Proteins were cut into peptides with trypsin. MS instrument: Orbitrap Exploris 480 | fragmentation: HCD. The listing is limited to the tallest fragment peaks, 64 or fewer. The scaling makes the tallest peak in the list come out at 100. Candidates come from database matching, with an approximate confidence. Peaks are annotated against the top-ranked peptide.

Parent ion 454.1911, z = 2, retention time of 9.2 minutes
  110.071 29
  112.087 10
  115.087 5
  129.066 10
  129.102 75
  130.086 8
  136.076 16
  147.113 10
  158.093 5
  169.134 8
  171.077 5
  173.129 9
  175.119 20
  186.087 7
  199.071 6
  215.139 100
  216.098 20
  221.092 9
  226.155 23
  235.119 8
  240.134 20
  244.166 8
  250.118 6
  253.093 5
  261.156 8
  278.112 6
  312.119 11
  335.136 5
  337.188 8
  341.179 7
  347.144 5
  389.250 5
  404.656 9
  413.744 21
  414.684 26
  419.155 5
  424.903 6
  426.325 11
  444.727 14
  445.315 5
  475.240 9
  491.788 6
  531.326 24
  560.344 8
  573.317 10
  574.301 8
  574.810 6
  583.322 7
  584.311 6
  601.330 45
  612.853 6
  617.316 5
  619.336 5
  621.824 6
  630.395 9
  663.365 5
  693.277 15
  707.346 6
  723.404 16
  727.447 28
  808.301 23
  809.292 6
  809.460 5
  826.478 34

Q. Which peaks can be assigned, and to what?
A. immonium H (110.071), y(6) (808.301), y(1) (175.119), immonium Y (136.076), y(5) (693.277), immonium R-NH3 (112.087), y(3) (475.240), y(6)++ (404.656), y(1)-NH3 (158.093), y(5)++ (347.144)

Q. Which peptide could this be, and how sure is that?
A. VDCDHYR (confident)